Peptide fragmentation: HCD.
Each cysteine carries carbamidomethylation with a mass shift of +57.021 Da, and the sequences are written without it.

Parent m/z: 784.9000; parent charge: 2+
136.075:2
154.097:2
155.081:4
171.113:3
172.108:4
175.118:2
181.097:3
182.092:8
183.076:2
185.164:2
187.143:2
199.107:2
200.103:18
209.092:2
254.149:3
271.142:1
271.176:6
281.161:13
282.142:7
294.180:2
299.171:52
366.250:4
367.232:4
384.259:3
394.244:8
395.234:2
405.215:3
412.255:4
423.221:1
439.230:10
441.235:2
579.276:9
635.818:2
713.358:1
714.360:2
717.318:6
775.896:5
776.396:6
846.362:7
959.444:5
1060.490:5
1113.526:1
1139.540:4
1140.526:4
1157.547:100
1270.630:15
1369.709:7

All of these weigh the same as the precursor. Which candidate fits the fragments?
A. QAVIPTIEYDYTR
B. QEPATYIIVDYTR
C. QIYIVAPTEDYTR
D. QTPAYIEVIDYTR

Option: A; peptide: QAVIPTIEYDYTR. Matches among the b and y ions: 14 for A, 2 for B, 3 for C and 2 for D.

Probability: 99%
Ions assigned: 1157.55 is y9; 299.17 is b3; 200.10 is b2; 1270.63 is y10; 281.16 is b3-H2O; 439.23 is y3; 579.28 is y9 2+; 182.09 is b2-H2O; 394.24 is b4-H2O; 846.36 is y6; 282.14 is b3-NH3; 1369.71 is y11; 717.32 is y5; 271.18 is a3; 776.40 is p-H2O 2+ M+1; 1060.49 is y8; 775.90 is p-H2O 2+; 959.44 is y7; 172.11 is a2; 412.26 is b4; 1139.54 is y9-H2O; 1140.53 is y9-NH3; 181.10 is int PT-H2O; 171.11 is int AV; 384.26 is a4; 635.82 is y10 2+; 175.12 is y1; 199.11 is int PT; 183.08 is b2-NH3; 136.08 is imm Y; 441.24 is int PTIE